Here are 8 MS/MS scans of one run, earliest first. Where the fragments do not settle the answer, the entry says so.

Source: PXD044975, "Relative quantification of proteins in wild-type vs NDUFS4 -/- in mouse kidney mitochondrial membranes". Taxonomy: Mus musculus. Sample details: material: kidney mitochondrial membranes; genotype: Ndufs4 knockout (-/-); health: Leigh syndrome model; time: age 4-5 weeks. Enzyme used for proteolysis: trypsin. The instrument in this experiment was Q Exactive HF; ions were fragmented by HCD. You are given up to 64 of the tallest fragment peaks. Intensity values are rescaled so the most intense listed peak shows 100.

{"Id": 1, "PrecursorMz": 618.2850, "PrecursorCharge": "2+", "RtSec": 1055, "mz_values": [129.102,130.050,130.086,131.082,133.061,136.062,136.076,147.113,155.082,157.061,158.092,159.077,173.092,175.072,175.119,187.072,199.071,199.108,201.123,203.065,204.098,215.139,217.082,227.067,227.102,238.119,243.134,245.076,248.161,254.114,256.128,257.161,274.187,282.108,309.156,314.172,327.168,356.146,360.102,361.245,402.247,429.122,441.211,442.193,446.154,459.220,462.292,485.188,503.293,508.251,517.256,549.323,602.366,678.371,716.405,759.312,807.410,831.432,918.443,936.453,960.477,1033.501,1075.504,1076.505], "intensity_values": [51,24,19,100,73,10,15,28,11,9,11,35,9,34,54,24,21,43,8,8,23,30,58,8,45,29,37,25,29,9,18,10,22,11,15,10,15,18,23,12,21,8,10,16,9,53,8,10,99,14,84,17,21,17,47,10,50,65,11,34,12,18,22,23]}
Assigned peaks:
mz,ion
517.256,y9++
129.102,y1-H2O
807.410,y7
175.072,a2
936.453,y8
248.161,y2
147.113,y1
130.086,y1-NH3
356.146,int. PEE
1033.501,y9
678.371,y6
549.323,y5
508.251,y9-H2O++
361.245,y3
282.108,b3-H2O
918.443,y8-H2O
485.188,int. PEEE
462.292,y4
203.065,b2
Best candidate: DSPEEESTLTK
Match confidence: 0.99
Molecular formula: C50H82N12O24
Theoretical neutral mass: 1234.5565 Da
Precursor error: -0.8 ppm
Organism: Mus musculus
Order not shown by the fragments: D1-S2

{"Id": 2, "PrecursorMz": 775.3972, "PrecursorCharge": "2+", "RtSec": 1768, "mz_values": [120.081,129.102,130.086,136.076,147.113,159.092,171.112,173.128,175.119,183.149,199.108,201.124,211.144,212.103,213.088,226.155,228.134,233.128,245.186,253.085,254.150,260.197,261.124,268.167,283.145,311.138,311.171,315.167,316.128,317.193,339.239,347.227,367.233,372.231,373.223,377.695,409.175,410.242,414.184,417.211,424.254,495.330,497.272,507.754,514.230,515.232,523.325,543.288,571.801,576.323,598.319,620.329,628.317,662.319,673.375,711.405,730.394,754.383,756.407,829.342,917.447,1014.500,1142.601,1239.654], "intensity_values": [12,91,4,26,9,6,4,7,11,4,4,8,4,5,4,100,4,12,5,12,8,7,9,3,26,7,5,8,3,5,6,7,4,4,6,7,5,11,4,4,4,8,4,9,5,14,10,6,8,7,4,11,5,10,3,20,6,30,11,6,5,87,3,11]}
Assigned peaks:
mz,ion
1014.500,y9
754.383,y7
136.076,immonium Y
283.145,a2
120.081,immonium F
620.329,y11++
1239.654,y11
175.119,y1
507.754,y9++
571.801,y10++
377.695,y7++
311.138,b2
543.288,y5
373.223,int. FPK
917.447,y8
317.193,y3
1142.601,y10
Best candidate: YFPKPYPNPEAAR
Match confidence: 0.99
Molecular formula: C74H104N18O19
Theoretical neutral mass: 1548.7725 Da
Precursor error: +4.7 ppm
Organism: Mus musculus
Order not shown by the fragments: Y1-F2, P7-N8, P9-E10

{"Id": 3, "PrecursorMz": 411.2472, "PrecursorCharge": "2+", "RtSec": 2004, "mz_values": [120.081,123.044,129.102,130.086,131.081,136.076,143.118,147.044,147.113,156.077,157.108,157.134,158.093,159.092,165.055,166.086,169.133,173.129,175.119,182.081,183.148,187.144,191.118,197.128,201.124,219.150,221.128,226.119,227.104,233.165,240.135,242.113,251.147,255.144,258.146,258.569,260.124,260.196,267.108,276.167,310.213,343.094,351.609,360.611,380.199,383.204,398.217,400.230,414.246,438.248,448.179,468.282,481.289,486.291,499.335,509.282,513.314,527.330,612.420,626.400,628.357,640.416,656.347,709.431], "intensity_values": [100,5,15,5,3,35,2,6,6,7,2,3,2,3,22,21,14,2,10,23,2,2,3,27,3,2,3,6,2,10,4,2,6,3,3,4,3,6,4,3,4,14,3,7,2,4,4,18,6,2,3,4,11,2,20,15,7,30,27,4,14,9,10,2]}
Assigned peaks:
mz,ion
136.076,immonium Y
527.330,b5
612.420,a6
182.081,y1
499.335,a5
640.416,b6
414.246,b4
Best candidate: RISGLIY
Match confidence: 0.40

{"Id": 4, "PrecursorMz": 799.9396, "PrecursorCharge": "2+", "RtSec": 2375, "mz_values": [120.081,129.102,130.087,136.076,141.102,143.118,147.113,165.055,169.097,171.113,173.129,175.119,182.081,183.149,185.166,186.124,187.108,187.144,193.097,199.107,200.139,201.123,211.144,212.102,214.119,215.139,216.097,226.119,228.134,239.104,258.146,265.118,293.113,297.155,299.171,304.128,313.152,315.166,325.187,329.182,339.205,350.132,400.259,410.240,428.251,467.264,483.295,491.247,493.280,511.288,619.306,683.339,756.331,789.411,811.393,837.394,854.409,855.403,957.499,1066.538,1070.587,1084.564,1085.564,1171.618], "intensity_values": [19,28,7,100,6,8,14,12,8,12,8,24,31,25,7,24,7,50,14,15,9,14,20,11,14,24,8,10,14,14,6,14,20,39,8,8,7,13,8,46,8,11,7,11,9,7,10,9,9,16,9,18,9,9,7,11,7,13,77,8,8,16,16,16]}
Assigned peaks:
mz,ion
957.499,y9
187.144,a2
329.182,b3
297.155,int. NVT-H2O
129.102,y1-H2O
215.139,b2
511.288,b5-H2O
147.113,y1
315.166,int. NVT
410.240,b4-H2O
226.119,int. PAG
491.247,y4
428.251,b4
789.411,y7
619.306,y5
299.171,int. GIQ
339.205,int. IPAG
1070.587,y10
130.087,y1-NH3
400.259,a4
467.264,int. PAGIQ
258.146,y2-NH3
Best candidate: TINVTIPAGIQTDQK
Match confidence: 0.99
Molecular formula: C69H119N19O24
Theoretical neutral mass: 1597.8675 Da
Precursor error: -1.8 ppm
Organism: Mus musculus
Order not shown by the fragments: T1-I2, P7-A8, G9-I10, T12-Q14

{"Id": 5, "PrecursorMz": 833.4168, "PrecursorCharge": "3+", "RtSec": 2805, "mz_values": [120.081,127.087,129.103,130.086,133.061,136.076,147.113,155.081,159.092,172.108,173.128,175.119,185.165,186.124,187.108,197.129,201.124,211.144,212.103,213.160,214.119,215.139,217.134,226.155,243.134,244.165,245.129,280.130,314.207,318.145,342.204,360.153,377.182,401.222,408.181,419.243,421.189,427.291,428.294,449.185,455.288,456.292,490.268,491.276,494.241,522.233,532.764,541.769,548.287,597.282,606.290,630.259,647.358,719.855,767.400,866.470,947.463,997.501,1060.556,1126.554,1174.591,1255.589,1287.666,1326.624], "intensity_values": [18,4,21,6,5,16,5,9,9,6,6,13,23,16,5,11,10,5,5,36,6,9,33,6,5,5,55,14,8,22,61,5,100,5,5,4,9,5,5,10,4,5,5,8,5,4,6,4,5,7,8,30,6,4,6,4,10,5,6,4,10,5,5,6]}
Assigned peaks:
mz,ion
175.119,y1
947.463,y8
1174.591,y10
606.290,b11++
597.282,b11-H2O++
647.358,y5
226.155,b2
532.764,b10-H2O++
1060.556,y9
548.287,y4
1287.666,y11
719.855,b13++
419.243,y3
541.769,b10++
Best candidate: KPMEISGTHTEINLDNAVEMIR
Match confidence: 0.90
Molecular formula: C105H176N30O36S2
Theoretical neutral mass: 2497.2305 Da
Precursor error: -0.8 ppm
Organism: Mus musculus
Order not shown by the fragments: K1-P2, M3-T10, D15-A17, M20-I21

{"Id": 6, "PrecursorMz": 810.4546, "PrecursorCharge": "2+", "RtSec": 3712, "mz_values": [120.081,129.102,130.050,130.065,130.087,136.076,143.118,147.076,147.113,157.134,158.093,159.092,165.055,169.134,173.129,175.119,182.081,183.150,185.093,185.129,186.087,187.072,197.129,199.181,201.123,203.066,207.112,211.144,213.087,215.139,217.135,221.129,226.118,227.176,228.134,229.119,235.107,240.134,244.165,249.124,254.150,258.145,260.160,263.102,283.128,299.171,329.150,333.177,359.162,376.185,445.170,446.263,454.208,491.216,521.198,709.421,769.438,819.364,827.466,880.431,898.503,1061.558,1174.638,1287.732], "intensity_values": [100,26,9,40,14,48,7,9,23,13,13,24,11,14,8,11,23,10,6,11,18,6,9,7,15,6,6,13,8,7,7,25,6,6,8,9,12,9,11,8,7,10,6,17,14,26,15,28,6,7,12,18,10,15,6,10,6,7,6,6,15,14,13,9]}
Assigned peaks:
mz,ion
136.076,immonium Y
333.177,y3
129.102,y1-H2O
147.113,y1
446.263,y4
898.503,b8
130.087,y1-NH3
1061.558,b9
1174.638,b10
709.421,y12++
258.145,y2-H2O
1287.732,b11
203.066,b2
827.466,b7
359.162,b3
Best candidate: SDRLELLAYLLGEK
Match confidence: 0.99
Molecular formula: C73H122N18O23
Theoretical neutral mass: 1618.8930 Da
Precursor error: +1.0 ppm
Organism: Mus musculus
Order not shown by the fragments: S1-D2, L4-L7, G12-E13

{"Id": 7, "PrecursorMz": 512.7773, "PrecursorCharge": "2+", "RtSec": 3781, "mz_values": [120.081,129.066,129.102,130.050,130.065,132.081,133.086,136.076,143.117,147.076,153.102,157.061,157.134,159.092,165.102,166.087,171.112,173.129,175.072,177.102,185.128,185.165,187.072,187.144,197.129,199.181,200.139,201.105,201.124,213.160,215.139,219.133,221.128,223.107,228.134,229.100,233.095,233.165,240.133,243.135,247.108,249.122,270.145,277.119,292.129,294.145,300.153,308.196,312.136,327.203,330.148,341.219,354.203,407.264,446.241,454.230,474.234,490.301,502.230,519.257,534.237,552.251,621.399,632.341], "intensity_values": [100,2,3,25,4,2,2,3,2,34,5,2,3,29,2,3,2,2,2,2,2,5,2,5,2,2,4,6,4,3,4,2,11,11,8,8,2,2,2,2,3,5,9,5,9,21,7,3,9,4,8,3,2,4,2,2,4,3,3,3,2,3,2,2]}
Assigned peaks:
mz,ion
120.081,immonium F
147.076,y1
130.050,y1-NH3
294.145,y2
292.129,b3
228.134,int. IN
277.119,y2-NH3
185.165,int. LV-CO
200.139,int. IN-CO
327.203,int. NLV
502.230,b5-NH3
213.160,int. LV
341.219,int. INL
519.257,b5
632.341,b6
129.066,y1-H2O
Best candidate: SGFINLVFQ
Match confidence: 0.99
Molecular formula: C49H73N11O13
Theoretical neutral mass: 1023.5389 Da
Precursor error: +1.1 ppm
Organism: Mus musculus
Order not shown by the fragments: S1-F3, I4-N5

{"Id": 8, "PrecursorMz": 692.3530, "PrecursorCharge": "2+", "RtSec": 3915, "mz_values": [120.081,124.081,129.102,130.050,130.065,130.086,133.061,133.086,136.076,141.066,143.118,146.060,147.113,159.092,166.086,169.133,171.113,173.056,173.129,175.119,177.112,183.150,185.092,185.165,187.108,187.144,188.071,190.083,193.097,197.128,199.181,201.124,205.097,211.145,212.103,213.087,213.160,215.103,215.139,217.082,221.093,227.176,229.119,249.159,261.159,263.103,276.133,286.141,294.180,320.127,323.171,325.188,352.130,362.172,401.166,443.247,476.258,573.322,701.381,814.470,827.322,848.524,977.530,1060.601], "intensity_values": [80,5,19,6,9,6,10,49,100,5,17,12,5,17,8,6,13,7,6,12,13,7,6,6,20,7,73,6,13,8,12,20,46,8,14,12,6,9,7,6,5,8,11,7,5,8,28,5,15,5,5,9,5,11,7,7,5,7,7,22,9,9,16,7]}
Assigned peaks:
mz,ion
136.076,immonium Y
205.097,y1
276.133,y2
814.470,b8
159.092,immonium W
977.530,b9
701.381,b7
286.141,b6-NH3++
Best candidate: KGSISDLLYMAW
Match confidence: 0.90
Molecular formula: C64H98N14O18S
Theoretical neutral mass: 1382.6904 Da
Precursor error: +0.7 ppm
Organism: Mus musculus
Order not shown by the fragments: K1-L7